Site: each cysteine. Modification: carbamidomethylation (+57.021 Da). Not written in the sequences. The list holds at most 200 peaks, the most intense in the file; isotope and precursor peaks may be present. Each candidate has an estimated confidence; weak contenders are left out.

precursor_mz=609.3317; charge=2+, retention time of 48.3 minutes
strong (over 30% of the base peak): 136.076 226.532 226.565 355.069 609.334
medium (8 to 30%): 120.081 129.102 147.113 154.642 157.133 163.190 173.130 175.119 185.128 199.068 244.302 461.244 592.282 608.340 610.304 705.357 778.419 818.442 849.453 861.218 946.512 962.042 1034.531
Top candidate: LASQLLMADGAK, 0.85; or IASQLLMADGAK, 0.15
The sequence fits with Ile and with Leu.
Modifications: none
Elemental formula: C52H92N14O17S
Precursor neutral mass: 1216.649 Da
Order not fixed by the main ion series: L1-A2, A8-A11
Fragment ions, assuming the first: 129.102 [y1-18] | 147.113 [y1] | 157.133 [a2] | 185.128 [b2] | 461.244 [y5] | 592.282 [y6] | 609.334 [precursor(2+)] | 705.357 [y7] | 818.442 [y8] | 946.512 [y9]

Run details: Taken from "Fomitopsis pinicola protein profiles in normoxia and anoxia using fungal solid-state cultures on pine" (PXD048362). The sample was sourced from Fomitopsis pinicola. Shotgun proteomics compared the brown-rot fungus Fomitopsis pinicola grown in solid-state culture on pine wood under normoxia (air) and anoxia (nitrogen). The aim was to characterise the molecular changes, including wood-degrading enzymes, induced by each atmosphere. Protease: trypsin. The spectra were recorded on Orbitrap Exploris 480.